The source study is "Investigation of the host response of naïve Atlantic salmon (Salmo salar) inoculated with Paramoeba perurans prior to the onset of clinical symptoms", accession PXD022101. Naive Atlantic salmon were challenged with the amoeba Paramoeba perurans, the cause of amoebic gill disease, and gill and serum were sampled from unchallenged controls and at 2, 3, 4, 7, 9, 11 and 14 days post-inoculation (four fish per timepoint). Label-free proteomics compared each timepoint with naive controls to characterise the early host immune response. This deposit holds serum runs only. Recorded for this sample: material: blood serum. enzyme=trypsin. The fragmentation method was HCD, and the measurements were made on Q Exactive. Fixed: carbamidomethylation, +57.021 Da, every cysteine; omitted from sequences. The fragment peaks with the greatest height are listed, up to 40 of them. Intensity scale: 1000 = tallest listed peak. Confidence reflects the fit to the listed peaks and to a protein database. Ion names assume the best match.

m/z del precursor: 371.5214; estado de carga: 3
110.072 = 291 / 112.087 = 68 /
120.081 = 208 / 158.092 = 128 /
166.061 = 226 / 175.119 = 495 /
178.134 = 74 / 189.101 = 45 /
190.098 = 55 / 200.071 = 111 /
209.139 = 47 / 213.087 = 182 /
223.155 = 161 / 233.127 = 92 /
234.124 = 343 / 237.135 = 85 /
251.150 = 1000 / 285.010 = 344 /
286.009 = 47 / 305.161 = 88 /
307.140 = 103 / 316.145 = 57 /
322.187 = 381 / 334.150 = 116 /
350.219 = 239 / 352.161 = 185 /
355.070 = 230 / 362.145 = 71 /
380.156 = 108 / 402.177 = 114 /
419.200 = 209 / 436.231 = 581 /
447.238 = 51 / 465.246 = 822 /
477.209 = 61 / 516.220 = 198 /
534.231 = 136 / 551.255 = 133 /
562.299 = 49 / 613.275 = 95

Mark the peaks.
175.119 = y1, 322.187 = y2, 436.231 = y3, 551.255 = y4, 251.150 = b2, 350.219 = b3, 465.246 = b4, 233.127 = b4^2+, 562.299 = b5, 158.092 = y1-17, 305.161 = y2-17, 419.200 = y3-17, 534.231 = y4-17, 316.145 = y5-17^2+, 447.238 = b4-18, 223.155 = a2, 209.139 = internal HV-28, 213.087 = internal DP, 237.135 = internal HV, 352.161 = internal HVD, 110.072 = imm. H, 112.087 = imm. R-17, 120.081 = imm. F

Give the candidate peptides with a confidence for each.
1. LHVDPDNFR 99%

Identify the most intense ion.
Ion b2 is the peak at m/z 251.150: the first 2 residues (LH), charge 1+.

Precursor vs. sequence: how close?
Calculated m/z 371.5210 implies an error of +1.2 ppm.